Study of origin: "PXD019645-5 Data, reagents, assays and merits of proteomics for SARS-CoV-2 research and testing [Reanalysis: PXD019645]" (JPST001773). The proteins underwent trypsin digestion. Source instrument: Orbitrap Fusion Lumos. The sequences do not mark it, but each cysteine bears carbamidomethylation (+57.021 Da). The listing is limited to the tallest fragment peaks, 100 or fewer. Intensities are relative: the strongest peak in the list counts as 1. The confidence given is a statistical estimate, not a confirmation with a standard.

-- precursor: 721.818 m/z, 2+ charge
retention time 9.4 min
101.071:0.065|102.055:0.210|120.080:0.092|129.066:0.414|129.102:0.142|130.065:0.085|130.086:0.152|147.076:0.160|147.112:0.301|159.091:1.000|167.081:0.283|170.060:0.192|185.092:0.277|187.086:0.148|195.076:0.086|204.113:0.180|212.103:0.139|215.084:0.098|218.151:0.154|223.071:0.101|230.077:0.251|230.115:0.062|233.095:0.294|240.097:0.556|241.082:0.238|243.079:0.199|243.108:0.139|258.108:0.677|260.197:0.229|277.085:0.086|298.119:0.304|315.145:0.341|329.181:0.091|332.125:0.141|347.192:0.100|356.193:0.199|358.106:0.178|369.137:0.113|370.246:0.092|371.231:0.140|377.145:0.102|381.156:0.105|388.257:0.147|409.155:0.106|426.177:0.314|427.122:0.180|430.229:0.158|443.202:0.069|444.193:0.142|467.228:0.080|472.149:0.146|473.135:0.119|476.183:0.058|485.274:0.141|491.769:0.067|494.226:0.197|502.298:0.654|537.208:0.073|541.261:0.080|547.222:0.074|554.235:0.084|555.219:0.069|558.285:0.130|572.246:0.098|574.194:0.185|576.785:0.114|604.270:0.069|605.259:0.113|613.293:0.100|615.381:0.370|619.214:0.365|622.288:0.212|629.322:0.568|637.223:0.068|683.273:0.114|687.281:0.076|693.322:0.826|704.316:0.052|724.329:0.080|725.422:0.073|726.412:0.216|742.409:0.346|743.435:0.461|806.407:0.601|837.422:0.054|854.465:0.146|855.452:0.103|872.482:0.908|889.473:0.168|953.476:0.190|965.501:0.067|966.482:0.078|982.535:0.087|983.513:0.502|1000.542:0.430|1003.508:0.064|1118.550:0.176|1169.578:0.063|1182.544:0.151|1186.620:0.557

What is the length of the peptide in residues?
12 amino acid residues.

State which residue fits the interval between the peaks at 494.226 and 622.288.
It works out to 128.062, which fits glutamine (Q) (residue mass 128.059).

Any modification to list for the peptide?
Yes. What should be reported: oxidation on M9.

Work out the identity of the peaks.
147.112 -> y1; 218.151 -> y2; 347.192 -> y3; 494.226 -> y4; 622.288 -> y5; 693.322 -> y6; 806.407 -> y7; 953.476 -> y8; 1182.544 -> y10; 637.223 -> b5; 129.102 -> y1-H2O; 130.086 -> y1-NH3; 329.181 -> y3-H2O; 430.229 -> y4-CH4SO; 558.285 -> y5-CH4SO; 604.270 -> y5-H2O; 605.259 -> y5-NH3; 629.322 -> y6-CH4SO; 742.409 -> y7-CH4SO; 889.473 -> y8-CH4SO; 1118.550 -> y10-CH4SO; 243.079 -> b2-H2O; 358.106 -> b3-H2O; 472.149 -> b4-H2O; 473.135 -> b4-NH3; 619.214 -> b5-H2O; 102.055 -> a1; 233.095 -> a2; 377.145 -> int DNF; 476.183 -> int AQM(ox)E; 101.071 -> Imm-Q; 120.080 -> Imm-F

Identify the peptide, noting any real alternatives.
{"EMDNFLAQM(ox)EAK": 0.99}

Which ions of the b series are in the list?
b5.

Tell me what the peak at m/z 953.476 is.
m/z 953.476 represents y8, namely the last 8 residues (FLAQMEAK), charge 1+.

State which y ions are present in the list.
y1, y2, y3, y4, y5, y6, y7, y8 and y10.